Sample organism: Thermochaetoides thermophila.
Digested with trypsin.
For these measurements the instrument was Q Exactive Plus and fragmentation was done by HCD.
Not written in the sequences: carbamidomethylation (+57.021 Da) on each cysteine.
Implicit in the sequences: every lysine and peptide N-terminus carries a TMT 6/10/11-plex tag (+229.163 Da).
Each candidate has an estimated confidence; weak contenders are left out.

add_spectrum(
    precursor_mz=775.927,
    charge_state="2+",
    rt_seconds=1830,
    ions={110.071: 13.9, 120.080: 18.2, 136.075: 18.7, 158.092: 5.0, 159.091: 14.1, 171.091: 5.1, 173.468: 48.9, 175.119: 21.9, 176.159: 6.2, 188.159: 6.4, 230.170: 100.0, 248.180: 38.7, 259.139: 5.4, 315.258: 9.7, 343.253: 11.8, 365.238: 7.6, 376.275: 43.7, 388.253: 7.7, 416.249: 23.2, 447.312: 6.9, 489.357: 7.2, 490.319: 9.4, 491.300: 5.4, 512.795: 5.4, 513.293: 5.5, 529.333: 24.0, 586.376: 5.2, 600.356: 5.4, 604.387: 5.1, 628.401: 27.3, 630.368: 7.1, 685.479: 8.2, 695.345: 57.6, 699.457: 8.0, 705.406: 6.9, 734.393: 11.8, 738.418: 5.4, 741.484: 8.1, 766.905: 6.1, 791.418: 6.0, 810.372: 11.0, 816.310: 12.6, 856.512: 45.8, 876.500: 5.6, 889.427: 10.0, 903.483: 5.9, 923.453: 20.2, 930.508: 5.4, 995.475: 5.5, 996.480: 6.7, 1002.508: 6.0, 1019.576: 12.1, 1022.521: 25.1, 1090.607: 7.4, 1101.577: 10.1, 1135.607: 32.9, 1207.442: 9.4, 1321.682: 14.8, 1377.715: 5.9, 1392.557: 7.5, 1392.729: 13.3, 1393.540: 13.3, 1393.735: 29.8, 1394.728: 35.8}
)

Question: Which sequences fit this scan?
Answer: {"WLVIDYAGQTR": 0.99}

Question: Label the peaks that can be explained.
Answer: 175.12 is y1+, 695.35 is y6+, 810.37 is y7+, 923.45 is y8+, 1022.52 is y9+, 1135.61 is y10+, 416.25 is b1+, 529.33 is b2+, 628.40 is b3+, 741.48 is b4+, 856.51 is b5+, 1019.58 is b6+, 1090.61 is b7+, 158.09 is y1-NH3+, 259.14 is y2-NH3+, 388.25 is a1+, 136.08 is Y immonium, 159.09 is W immonium, 230.17 is whole tag

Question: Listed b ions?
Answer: b1, b2, b3, b4, b5, b6 and b7.

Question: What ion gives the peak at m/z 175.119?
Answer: Assignment for m/z 175.119: y1+, i.e. the last residue (R), charge 1+.